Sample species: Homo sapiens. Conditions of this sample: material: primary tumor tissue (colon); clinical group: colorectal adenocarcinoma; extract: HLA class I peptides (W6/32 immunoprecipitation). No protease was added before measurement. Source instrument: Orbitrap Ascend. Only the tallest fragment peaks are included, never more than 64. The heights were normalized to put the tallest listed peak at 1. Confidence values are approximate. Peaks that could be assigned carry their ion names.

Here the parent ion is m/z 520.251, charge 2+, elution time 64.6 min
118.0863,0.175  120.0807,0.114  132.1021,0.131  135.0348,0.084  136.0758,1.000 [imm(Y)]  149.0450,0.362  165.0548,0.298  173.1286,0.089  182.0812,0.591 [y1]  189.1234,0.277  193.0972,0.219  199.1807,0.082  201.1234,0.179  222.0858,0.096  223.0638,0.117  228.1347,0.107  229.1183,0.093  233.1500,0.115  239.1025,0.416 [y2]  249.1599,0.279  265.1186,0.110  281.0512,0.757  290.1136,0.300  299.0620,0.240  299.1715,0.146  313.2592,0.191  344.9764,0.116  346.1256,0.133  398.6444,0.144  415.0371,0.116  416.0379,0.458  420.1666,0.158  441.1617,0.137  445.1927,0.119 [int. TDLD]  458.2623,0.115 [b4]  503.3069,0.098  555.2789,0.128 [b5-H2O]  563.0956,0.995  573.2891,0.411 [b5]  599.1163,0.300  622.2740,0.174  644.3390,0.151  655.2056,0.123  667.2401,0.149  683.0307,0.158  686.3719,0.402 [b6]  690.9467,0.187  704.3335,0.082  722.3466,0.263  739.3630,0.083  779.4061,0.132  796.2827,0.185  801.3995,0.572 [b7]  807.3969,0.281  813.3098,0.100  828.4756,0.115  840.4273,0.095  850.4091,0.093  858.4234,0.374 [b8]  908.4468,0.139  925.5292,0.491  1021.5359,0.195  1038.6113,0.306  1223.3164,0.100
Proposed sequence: KTDLDLDGY
Match confidence: firm
PTMs: none
Formula: C45H70N10O18
Monoisotopic mass: 1038.4870 Da
Protein: Epidermal growth factor receptor substrate 15-like 1 (EPS15L1, Q9UBC2)
Residues: 285-293
Taxon: Homo sapiens